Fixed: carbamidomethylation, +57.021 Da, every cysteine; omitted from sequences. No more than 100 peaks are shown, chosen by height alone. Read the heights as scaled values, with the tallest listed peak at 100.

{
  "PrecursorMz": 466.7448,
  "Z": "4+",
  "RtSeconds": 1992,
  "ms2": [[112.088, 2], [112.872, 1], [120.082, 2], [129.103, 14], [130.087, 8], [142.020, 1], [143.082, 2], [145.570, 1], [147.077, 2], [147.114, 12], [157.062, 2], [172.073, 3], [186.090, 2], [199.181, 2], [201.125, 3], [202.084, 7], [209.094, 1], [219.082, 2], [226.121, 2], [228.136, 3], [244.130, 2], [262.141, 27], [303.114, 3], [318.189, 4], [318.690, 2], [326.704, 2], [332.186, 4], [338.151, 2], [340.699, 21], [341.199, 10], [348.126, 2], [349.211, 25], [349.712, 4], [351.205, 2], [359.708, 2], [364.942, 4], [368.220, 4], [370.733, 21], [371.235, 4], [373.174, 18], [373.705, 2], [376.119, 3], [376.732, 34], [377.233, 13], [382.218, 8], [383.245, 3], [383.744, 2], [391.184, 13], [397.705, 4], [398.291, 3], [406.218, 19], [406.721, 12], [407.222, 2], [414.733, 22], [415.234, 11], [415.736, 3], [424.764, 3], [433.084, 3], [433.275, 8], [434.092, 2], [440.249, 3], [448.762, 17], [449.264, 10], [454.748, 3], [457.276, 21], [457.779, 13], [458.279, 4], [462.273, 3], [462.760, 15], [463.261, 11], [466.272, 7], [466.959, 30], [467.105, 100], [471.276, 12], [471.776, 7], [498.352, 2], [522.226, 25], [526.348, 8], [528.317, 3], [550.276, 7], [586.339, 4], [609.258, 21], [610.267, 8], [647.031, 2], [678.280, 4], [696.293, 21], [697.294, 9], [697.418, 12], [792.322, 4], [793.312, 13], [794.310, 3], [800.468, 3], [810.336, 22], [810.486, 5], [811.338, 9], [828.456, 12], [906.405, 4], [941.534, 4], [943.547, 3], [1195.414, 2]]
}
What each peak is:
m/z 147.11: y1 +K
m/z 262.14: y2 +D
m/z 391.18: y3 +E
m/z 522.23: y4 +M
m/z 609.26: y5 +S
m/z 696.29: y6 +S
m/z 810.34: y7 +N
m/z 398.29: b3 +RKL
m/z 526.35: b4 +Q
m/z 697.42: b6 +GN
m/z 349.21: b6++
m/z 828.46: b7 +M
m/z 414.73: b7++
m/z 941.53: b8 +L
m/z 471.28: b8++
m/z 129.10: y1-H2O
m/z 130.09: y1-NH3
m/z 244.13: y2-H2O
m/z 373.17: y3-H2O
m/z 678.28: y6-H2O
m/z 792.32: y7-H2O
m/z 793.31: y7-NH3
m/z 340.70: b6-NH3++
m/z 406.22: b7-NH3++
m/z 462.27: b8-H2O++
m/z 462.76: b8-NH3++
m/z 498.35: a4
m/z 172.07: GN internal
m/z 186.09: QG internal
m/z 202.08: NS internal
m/z 219.08: SM internal
m/z 228.14: LN internal
m/z 303.11: GNM internal
m/z 348.13: SME internal
m/z 376.12: MED internal
m/z 112.09: immonium R-NH3
m/z 341.20: b6-NH3++ isotope
m/z 349.71: b6++ isotope
m/z 406.72: b7-NH3++ isotope
m/z 407.22: b7-NH3++ 2nd isotope
m/z 415.23: b7++ isotope
m/z 415.74: b7++ 2nd isotope
m/z 463.26: b8-NH3++ isotope
m/z 471.78: b8++ isotope
m/z 610.27: y5 isotope
m/z 697.29: y6 isotope
m/z 794.31: y7-NH3 isotope
m/z 811.34: y7 isotope
Match: RKLQGNMLLNSSMEDK
Confidence: 99%
Mods: none
Elemental formula: C76H134N24O26S2
Monoisotopic mass: 1862.9343 Da
Bond coverage: 12 of 15
Species: Homo sapiens
Neutral mass: 1862.950 Da

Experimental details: The sample is from Homo sapiens. The digesting enzyme was trypsin. Fragmented by HCD.